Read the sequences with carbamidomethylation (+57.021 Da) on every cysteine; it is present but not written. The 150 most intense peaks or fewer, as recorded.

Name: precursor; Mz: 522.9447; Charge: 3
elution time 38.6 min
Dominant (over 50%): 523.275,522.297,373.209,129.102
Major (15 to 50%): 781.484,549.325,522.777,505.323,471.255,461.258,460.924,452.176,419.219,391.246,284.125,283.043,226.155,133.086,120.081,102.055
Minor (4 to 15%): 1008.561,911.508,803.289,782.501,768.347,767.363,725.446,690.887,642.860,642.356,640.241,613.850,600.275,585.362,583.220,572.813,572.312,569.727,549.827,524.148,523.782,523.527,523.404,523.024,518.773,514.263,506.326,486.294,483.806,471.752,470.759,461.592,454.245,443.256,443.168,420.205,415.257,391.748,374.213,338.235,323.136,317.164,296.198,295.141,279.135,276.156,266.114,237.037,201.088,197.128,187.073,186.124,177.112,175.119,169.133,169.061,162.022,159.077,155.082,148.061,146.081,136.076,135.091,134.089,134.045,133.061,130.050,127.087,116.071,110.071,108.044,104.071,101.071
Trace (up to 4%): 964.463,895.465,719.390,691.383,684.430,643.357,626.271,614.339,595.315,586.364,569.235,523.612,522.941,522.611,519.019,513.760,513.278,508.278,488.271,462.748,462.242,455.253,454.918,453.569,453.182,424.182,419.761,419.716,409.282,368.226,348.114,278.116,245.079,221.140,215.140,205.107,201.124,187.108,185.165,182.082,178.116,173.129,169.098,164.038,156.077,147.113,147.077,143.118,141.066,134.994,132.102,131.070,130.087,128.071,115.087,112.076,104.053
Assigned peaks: 102.06 a1; 104.05 imm. M; 130.05 y1-H2O; 148.06 y1; 159.08 a2; 169.06 b2-H2O; 187.07 b2; 187.11 y3++; 266.11 b3-H2O; 276.16 y2; 284.13 b3; 296.20 int(PVV); 317.16 int(MGK); 323.14 b4-H2O; 373.21 y3; 374.21 y3 M+1; 391.25 y7++; 391.75 y7++ M+1; 409.28 int(PVVI); 452.18 b5-H2O; 453.18 b5-H2O M+1; 460.92 y13+++; 461.26 y13+++ M+1; 461.59 y13+++ M+2; 483.81 y9++; 486.29 y4; 549.33 y10++; 549.83 y10++ M+1; 583.22 b6-H2O; 585.36 y5; 586.36 y5 M+1; 613.85 y11++; 640.24 b7-H2O; 642.36 y12++; 642.86 y12++ M+1; 643.36 y12++ M+2; 684.43 y6; 690.89 y13++; 691.38 y13++ M+1; 719.39 y14++; 781.48 y7; 964.46 b10-H2O
Peptide call: EGPGEMGKPVVIPKE, 0.99
Molecular formula: C69H115N17O22S
Monoisotopic mass: 1565.8123 Da
Intensity explained: 33%
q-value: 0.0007
Source protein: Polypeptide N-acetylgalactosaminyltransferase 1 (GALNT1, Q10472)
Position in protein: 56-70
Taxon: Homo sapiens

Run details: Organism of origin: Homo sapiens. Experimental condition: genotype: wild type. Digestion enzyme: none used. Data were collected on Orbitrap Exploris 480.